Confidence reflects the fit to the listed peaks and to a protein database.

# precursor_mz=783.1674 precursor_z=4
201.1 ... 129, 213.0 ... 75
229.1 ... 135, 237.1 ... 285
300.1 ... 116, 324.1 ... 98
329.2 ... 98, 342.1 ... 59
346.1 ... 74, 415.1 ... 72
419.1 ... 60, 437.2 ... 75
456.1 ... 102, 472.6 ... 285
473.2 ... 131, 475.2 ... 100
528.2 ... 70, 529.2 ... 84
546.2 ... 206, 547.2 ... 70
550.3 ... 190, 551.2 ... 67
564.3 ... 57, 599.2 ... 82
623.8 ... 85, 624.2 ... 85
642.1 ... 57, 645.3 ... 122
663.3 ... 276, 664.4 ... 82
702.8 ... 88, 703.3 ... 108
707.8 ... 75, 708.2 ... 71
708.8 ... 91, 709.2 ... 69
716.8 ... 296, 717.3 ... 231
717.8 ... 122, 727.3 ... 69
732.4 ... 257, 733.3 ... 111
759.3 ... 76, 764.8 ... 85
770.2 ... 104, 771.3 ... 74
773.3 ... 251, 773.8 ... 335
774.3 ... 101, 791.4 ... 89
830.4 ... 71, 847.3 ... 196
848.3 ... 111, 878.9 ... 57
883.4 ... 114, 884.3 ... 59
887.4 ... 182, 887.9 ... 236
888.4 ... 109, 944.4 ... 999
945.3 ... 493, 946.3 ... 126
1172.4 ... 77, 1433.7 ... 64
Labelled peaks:
* 346.1 = y3 +QAK
* 475.2 = y4 +E
* 546.2 = y5 +A
* 645.3 = y6 +V
* 732.4 = y7 +S
* 847.3 = y8 +D
* 944.4 = y9 +P
* 472.6 = y9++
* 1172.4 = y11 +DI
* 237.1 = b2 +VH
* 324.1 = b3 +S
* 437.2 = b4 +I
* 550.3 = b5 +L
* 663.3 = b6 +L
* 791.4 = b7 +K
* 623.8 = b11++
* 716.8 = b12++ +W
* 773.8 = b13++ +I
* 887.9 = b15++ +ID
* 201.1 = y2-NH3
* 329.2 = y3-NH3
* 528.2 = y5-H2O
* 727.3 = y14-H2O++
* 419.1 = b4-H2O
* 529.2 = y5-NH3 or y10++
* 547.2 = y5 iso1
* 551.2 = b5 iso1
* 664.4 = b6 iso1
* 733.3 = y7 iso1
* 848.3 = y8 iso1
* 945.3 = y9 iso1
Putative peptide: VHSILLKPENDWIIDLADIPDSVAEQAK - confident
Modified residues: none; Calculated monoisotopic mass: 3128.6394 Da; Mass error: +0.4 ppm; Share of listed intensity explained: 63%; Cleavages seen: 18 of 27; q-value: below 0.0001; Taxon: Trichodesmium erythraeum; Order not fixed by the main ion series: V1-H2, P8-D11, I14-D15, L16-A17, D18-I19, Q26-K28

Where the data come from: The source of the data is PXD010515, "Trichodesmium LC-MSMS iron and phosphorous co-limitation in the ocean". This one is from Trichodesmium erythraeum IMS101. Conditions of this sample: strain: IMS101. The enzyme used for digestion was trypsin. MS/MS acquired on Orbitrap Fusion. Low-resolution MS/MS; allow 0.5 m/z on fragment masses.